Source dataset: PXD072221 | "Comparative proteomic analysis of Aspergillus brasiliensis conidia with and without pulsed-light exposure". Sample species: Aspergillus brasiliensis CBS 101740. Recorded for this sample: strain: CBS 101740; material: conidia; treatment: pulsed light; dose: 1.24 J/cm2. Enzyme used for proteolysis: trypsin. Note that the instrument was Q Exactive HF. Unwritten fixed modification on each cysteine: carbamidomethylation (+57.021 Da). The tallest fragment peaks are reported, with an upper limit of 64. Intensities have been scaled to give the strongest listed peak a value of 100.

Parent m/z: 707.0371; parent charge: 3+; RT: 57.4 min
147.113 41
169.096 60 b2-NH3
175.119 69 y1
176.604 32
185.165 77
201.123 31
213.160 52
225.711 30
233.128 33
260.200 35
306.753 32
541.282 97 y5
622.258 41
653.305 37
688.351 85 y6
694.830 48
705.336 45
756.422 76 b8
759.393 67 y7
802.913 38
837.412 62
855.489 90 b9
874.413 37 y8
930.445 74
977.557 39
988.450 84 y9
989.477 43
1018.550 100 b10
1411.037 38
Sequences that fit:
* KGLTALGDVYINDAFGTAHR 90%
Chemical formula: C94H147N27O29; Monoisotopic mass: 2118.0858 Da; Error: +1.7 ppm; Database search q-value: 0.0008; Protein match: Phosphoglycerate kinase (ASPBRDRAFT_121608, A0A1L9UQT3); Protein positions: 152-171; Taxon: Aspergillus brasiliensis; Precursor neutral mass: 2118.089 Da